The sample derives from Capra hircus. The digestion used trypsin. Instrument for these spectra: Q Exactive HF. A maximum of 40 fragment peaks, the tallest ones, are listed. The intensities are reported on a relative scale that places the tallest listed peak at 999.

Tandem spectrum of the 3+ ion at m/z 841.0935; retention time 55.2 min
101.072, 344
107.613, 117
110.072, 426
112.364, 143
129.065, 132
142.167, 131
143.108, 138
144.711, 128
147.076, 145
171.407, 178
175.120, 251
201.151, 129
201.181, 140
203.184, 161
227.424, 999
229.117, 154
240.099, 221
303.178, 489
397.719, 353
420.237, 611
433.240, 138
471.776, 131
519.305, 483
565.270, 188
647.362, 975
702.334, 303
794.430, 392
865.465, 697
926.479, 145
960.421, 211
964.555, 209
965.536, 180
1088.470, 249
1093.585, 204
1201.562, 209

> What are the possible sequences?
(+304.21)-DVQFAVEQVLQEEHFDAGR
Reliability: near certain, 99%
Next best: none

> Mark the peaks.
101.07 is imm(Q), 110.07 is imm(H), 129.07 is int(AG), 175.12 is y1, 229.12 is int(VE), 303.18 is y3, 420.24 is b1, 519.31 is b2, 565.27 is y5, 647.36 is b3, 702.33 is y6, 794.43 is b4, 865.47 is b5, 960.42 is y8, 964.56 is b6, 1088.47 is y9, 1093.59 is b7, 1201.56 is y10